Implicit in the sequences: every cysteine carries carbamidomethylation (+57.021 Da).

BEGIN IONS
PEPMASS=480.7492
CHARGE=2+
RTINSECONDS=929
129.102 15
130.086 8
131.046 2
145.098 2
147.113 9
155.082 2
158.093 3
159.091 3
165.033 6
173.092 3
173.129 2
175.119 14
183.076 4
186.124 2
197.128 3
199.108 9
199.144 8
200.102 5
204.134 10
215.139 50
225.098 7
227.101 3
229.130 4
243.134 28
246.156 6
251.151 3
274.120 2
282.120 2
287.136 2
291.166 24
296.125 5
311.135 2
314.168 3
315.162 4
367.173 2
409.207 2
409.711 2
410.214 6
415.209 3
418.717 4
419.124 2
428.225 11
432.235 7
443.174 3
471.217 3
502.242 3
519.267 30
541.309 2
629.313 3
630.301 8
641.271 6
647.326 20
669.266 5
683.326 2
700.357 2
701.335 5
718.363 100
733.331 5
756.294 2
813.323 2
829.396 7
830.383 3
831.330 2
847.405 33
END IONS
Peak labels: y1 175.119, y2 246.156, y3 432.235, y4 519.267, y5 647.326, y6 718.363, y7 847.405, b2 243.134, b3 314.168, y1-NH3 158.093, y2-NH3 229.130, y3-NH3 415.209, y4-NH3 502.242, y5-H2O 629.313, y5-NH3 630.301, y5-H2O++ 315.162, y6-H2O 700.357, y6-NH3 701.335, y7-H2O 829.396, y7-NH3 830.383, a2 215.139, internal AQ 200.102, internal SW 274.120, internal AQS 287.136, W immonium 159.091
First choice: LEAQSWAR, 99%
Modified residues: none | Share of listed intensity explained: 64% | Cleavages seen: 7 of 7 | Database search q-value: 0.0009 | Observed mass: 959.484 Da

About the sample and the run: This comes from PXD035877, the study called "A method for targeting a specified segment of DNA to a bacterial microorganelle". The sample was sourced from Escherichia coli. Experimental condition: strain: JW0336 (Keio collection, lacI deletion); material: affinity-purified Pdu microcompartments; treatment: L-arabinose induction; dose: 0.4% L-arabinose; time: 1 h induction; medium: M9 minimal medium with 0.2% glucose; extract: SDS-PAGE gel band tryptic digest; method: nanoLC C18, solariX XR FT-ICR, HCD MS/MS. Proteolytic enzyme: trypsin. Which fragmentation method? HCD.